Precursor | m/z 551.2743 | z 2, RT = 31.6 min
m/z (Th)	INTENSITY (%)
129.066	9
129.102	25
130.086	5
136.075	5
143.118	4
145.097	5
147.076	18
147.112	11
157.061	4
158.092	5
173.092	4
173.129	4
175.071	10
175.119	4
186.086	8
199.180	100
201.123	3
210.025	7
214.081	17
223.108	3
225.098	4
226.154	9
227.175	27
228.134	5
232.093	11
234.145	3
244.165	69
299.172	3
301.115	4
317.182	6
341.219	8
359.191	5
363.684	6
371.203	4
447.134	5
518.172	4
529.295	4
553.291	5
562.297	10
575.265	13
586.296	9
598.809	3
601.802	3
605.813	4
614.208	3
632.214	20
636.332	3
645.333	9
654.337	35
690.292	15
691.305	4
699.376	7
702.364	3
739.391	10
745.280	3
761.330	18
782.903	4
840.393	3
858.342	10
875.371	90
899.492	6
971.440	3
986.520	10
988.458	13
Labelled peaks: 147.112 y(1) | 244.165 y(2) | 359.191 y(3) | 575.265 y(5) | 690.292 y(6) | 761.330 y(7) | 875.371 y(8) | 988.458 y(9) | 227.175 b(2) | 341.219 b(3) | 129.102 y(1)-H2O | 130.086 y(1)-NH3 | 226.154 y(2)-H2O | 858.342 y(8)-NH3 | 199.180 a(2) | 158.092 internal NA-CO | 186.086 internal NA | 228.134 internal IN | 299.172 internal INA | 301.115 internal NAD | 447.134 internal DSED
Best match: IINADSEDPK
How sure: 0.99
Calculated mass: 1100.5350 Da | Mass error: -0.8 ppm | Bond coverage: 8 of 9 | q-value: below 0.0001 | Neutral mass: 1100.534 Da
Another precursor seems to contribute: SSGLPSHSSIISQHSK, charge 3, m/z 551.28; its peaks: 175.071 b(2) | 232.093 b(3) | 234.145 y(2) | 371.203 y(3) | 586.296 y(5) | 699.376 y(6) | 899.492 y(8) | 986.520 y(9)

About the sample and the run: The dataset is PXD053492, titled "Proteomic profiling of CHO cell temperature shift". The material is from Cricetulus griseus. Experimental condition: strain: CHO-K1 (monoclonal antibody producing); material: cells; medium: SFM-II; treatment: temperature shift to 31 °C. Proteins were proteolysed with trypsin. The peptide ions were fragmented by HCD; the mass spectrometer was Orbitrap Eclipse.